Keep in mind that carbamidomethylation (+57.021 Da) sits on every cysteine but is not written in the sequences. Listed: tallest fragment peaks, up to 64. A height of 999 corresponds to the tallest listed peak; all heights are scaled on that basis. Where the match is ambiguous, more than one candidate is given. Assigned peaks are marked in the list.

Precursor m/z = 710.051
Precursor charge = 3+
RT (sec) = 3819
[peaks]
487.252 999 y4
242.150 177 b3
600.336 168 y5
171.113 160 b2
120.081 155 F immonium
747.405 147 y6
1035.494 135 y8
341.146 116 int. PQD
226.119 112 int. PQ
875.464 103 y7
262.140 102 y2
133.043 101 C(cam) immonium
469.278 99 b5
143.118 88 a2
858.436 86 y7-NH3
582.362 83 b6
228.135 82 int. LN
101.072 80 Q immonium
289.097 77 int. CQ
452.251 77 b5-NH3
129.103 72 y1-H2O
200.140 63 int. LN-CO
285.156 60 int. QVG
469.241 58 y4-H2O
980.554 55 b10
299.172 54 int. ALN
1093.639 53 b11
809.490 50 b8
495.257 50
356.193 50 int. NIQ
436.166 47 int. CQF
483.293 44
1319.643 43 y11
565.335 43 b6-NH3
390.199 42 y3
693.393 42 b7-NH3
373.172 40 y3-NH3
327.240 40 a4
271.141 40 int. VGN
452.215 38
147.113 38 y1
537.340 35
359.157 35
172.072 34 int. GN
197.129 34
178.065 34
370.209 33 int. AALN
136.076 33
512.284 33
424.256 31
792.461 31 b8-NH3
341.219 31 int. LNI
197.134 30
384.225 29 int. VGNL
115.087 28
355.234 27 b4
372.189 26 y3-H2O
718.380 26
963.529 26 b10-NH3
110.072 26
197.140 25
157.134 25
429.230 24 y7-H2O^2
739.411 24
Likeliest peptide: VAALNIQVGNLCQFLPQDK - 99%
Explained intensity: 89% | Backbone bonds with an ion: 15 of 18 | Protein match: Structural maintenance of chromosomes protein 5 (SMC5, Q8IY18) | Residues: 165-183 | Precursor neutral mass: 2127.131 Da

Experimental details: The sample originates from Homo sapiens. Recorded for this sample: strain: HEK293; material: cells; fraction: 09. Cleavage enzyme: trypsin. Fragmentation | HCD.